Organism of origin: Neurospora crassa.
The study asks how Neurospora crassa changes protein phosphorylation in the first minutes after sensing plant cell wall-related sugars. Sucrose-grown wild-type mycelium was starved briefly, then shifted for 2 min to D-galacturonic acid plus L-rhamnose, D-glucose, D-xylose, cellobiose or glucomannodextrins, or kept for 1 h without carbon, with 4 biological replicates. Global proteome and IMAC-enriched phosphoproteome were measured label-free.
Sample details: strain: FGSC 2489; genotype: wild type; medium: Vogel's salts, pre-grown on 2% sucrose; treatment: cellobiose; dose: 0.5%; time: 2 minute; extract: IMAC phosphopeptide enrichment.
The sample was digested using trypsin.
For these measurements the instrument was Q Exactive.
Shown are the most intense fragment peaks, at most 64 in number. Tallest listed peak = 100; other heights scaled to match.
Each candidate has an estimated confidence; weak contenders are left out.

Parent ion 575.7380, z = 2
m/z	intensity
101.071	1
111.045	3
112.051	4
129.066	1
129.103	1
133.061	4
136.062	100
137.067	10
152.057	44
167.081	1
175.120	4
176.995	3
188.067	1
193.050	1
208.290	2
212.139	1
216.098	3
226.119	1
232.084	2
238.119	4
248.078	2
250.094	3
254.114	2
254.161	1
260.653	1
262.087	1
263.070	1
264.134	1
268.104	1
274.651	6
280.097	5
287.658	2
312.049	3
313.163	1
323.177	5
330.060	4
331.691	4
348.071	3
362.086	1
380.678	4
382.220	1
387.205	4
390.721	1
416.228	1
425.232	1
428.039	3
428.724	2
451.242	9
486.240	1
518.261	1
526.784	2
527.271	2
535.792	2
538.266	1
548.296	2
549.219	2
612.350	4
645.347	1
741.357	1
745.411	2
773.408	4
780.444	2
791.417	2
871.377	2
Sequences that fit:
1. AGPRS(+79.97)PPQM(+15.99)N | very high
Formula: C43H72N15O18PS | Calculated monoisotopic mass: 1149.4638 Da | Bond coverage: 6 of 9 | From protein: Transcriptional activator HAP2 (NCU03033, Q7SGY4)
Ions assigned: y1 133.06, y2 280.10, b2 129.07, b3 226.12, b4 382.22, b5 549.22, b8 871.38, y2-CH4SO 216.10, y2-H2O 262.09, y2-NH3 263.07, y5-CH4SO 538.27, b5-H3PO4 451.24, b6-H3PO4 548.30, b6-H3PO4²⁺ 274.65, b7-H3PO4 645.35, b7-H3PO4²⁺ 323.18, b8-H3PO4 773.41, b8-H3PO4²⁺ 387.21, a2 101.07